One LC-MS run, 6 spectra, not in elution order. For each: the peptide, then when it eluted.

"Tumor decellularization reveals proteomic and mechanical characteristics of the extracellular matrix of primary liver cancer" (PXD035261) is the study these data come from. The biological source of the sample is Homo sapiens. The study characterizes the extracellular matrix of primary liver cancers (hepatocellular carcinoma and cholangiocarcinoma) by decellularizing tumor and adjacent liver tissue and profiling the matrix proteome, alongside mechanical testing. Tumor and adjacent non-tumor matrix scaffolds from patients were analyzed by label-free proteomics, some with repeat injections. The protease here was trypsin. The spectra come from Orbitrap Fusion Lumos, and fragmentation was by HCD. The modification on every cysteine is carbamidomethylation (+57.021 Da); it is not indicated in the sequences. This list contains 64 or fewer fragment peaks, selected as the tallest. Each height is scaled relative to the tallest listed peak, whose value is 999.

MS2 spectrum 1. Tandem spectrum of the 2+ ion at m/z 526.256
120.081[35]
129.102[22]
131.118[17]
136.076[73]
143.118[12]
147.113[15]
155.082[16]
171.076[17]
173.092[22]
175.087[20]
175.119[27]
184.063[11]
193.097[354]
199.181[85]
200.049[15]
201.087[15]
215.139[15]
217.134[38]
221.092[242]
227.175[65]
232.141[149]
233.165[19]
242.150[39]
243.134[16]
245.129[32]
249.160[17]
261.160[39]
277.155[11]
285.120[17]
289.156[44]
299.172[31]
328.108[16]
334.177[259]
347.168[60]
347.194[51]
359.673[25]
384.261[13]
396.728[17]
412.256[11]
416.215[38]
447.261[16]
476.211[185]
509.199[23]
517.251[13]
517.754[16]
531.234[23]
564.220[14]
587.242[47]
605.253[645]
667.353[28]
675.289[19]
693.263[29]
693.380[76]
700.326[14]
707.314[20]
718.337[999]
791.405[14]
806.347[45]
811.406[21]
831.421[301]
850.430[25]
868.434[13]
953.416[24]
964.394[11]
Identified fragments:
718.337 → y6
605.253 → y5
193.097 → a2
831.421 → y7
334.177 → b3
221.092 → b2
476.211 → y4
232.141 → y2
199.181 → LL-CO internal
136.076 → Y immonium
227.175 → LL internal
347.168 → y3
587.242 → y5-H2O
416.215 → y7++
175.119 → y1
359.673 → y6++
249.160 → YL-CO internal
447.261 → b4
243.134 → LE internal
215.139 → LE-CO internal
700.326 → y6-H2O
517.251 → parent-H2O++
277.155 → YL internal
Sequence: GYLLEEDGR, confident, 99%
RT: 46.1 min

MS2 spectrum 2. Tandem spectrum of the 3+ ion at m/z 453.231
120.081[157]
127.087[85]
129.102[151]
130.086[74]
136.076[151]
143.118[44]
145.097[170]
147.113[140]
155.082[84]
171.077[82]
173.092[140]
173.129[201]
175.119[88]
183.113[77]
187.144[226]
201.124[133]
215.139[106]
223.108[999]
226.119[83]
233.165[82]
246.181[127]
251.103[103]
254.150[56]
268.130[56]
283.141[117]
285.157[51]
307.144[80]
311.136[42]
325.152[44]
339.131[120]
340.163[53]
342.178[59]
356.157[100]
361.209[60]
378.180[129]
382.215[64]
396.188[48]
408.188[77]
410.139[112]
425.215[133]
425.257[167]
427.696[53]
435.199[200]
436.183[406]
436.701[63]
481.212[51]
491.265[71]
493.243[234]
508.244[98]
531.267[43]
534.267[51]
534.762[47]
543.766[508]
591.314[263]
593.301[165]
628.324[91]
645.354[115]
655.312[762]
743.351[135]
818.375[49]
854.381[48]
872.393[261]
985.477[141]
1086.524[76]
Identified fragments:
543.766 → y9++
872.393 → y7
493.243 → y8++
145.097 → a2
593.301 → y10++
129.102 → y1-H2O
985.477 → y8
173.092 → b2
147.113 → y1
743.351 → y6
378.180 → y3
628.324 → y5
155.082 → b2-H2O
307.144 → y2
1086.524 → y9
130.086 → y1-NH3
491.265 → y4
436.701 → y7++
254.150 → b3-H2O
427.696 → y7-H2O++
854.381 → y7-H2O
534.762 → y9-H2O++
Sequence: ATVTLEDHLACK, confident, 99%
RT: 41.9 min

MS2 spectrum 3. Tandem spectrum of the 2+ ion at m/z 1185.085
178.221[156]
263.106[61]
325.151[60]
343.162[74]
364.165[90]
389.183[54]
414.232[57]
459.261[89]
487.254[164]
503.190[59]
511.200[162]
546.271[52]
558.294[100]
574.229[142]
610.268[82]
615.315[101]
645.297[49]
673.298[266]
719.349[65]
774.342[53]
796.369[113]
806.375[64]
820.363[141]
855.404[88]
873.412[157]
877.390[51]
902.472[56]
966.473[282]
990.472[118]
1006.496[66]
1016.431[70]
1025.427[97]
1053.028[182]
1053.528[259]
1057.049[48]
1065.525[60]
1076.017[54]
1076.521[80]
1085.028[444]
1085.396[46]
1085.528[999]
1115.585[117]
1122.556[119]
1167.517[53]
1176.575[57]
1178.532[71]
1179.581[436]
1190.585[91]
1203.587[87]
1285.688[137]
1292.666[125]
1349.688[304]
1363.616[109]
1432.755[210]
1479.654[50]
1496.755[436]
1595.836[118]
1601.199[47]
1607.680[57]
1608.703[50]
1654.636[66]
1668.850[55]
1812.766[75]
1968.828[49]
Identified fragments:
1085.528 → y22++ M+1
1085.028 → y22++
1179.581 → y12
1496.755 → y15
1349.688 → y14
966.473 → y9
1053.528 → y22-CH4SO++ M+1
1432.755 → y15-CH4SO
1053.028 → y22-CH4SO++
511.200 → y4
873.412 → b9
574.229 → PGSTCA internal
1285.688 → y14-CH4SO
1292.666 → y13
1122.556 → y11
1595.836 → y16
1115.585 → y12-CH4SO
796.369 → y7
1190.585 → b12
364.165 → y3
855.404 → b9-H2O
610.268 → y5
1076.521 → y22-NH3++
343.162 → TPGS internal
503.190 → PGSTC internal
1176.575 → parent-NH3++
902.472 → y9-CH4SO
1076.017 → y22-H2O++
774.342 → b8
546.271 → y5-CH4SO
Sequence: VTPGSTCAVFGLGGVGLSVVM[+15.9949]GCK, confident, 99%
RT: 101.4 min

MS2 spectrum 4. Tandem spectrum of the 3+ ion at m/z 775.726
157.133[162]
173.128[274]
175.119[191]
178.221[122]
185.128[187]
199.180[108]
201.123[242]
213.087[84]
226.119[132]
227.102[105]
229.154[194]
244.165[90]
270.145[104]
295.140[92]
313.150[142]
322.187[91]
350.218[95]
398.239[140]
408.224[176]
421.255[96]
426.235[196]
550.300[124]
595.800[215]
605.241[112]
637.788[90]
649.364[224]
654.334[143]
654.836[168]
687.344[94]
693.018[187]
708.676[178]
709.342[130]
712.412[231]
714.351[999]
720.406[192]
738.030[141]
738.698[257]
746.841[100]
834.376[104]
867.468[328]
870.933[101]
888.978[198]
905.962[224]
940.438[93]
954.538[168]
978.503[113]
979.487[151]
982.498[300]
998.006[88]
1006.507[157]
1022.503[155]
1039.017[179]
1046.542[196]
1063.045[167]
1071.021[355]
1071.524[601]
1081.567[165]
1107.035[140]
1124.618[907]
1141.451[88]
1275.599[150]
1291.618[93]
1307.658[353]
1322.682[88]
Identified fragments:
714.351 → y18+++
1071.524 → y18++ M+1
1071.021 → y18++
1307.658 → y11
867.468 → y7
982.498 → y8
649.364 → y5
720.406 → y6
175.119 → y1
185.128 → b2
1039.017 → y18-CH4SO++
654.836 → y11++ M+1
1081.567 → y9
157.133 → a2
1022.503 → y17++
654.334 → y11++
738.030 → y19+++
550.300 → y4
605.241 → PSM[+15.9949]CI internal
421.255 → y3
322.187 → y2
Sequence: IAPSM[+15.9949]CITKPEVDFAVEVFR, confident, 99%
RT: 94.9 min

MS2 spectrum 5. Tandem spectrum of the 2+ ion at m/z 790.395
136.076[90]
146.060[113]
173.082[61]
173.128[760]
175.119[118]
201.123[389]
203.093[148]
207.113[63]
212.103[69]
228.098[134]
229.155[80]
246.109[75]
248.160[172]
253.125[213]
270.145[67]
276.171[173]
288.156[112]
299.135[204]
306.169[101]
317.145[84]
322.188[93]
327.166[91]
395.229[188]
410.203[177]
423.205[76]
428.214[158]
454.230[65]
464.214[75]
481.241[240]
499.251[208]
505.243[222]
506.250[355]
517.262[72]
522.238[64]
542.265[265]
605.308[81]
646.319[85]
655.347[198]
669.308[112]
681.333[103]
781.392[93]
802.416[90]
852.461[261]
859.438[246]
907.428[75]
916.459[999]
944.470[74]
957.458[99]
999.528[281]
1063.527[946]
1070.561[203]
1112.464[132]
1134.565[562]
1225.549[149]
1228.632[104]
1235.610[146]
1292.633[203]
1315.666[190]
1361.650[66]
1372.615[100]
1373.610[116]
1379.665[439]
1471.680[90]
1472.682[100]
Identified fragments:
916.459 → y8
1063.527 → y9
173.128 → a2
1134.565 → y10
1379.665 → y13
201.123 → b2
999.528 → y9-CH4SO
542.265 → y4
852.461 → y8-CH4SO
859.438 → y7
499.251 → b6-H2O
1292.633 → y12
1070.561 → y10-CH4SO
655.347 → y5
1315.666 → y13-CH4SO
395.229 → y3
276.171 → FK internal
248.160 → y2
428.214 → b5-H2O
1235.610 → y11
228.098 → SGT-H2O internal
288.156 → b3
1228.632 → y12-CH4SO
681.333 → y13-H2O++
781.392 → parent-H2O++
327.166 → b4-H2O
802.416 → y6
646.319 → b7-H2O
317.145 → SGTA internal
423.205 → M[+15.9949]FK internal
907.428 → b10-H2O
246.109 → SGT internal
517.262 → b6
270.145 → b3-H2O
1361.650 → y13-H2O
Sequence: SLSGTAFGGFLM[+15.9949]FKT, confident, 99%
RT: 104.8 min

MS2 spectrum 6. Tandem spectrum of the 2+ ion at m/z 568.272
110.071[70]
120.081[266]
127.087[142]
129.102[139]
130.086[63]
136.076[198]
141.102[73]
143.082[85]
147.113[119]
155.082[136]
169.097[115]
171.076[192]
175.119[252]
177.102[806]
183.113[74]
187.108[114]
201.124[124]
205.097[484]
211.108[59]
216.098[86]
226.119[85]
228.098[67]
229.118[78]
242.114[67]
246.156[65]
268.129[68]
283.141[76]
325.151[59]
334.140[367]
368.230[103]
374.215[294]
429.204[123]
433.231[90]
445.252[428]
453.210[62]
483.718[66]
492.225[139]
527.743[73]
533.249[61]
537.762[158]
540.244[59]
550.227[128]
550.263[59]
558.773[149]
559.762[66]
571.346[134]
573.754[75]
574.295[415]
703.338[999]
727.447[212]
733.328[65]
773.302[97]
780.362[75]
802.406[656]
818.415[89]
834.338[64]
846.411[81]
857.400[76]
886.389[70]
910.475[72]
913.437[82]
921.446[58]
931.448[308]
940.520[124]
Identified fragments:
703.338 → y7
177.102 → a2
802.406 → y8
205.097 → b2
445.252 → y5
574.295 → y6
334.140 → b3
931.448 → y9
374.215 → y4
120.081 → F immonium
175.119 → y1
201.124 → EV-CO internal
143.082 → AA internal
913.437 → y9-H2O
229.118 → EV internal
559.762 → parent-NH3++
246.156 → y2
211.108 → EV-H2O internal
Sequence: GFEVEEAGAAR, confident, 99%
RT: 41.3 min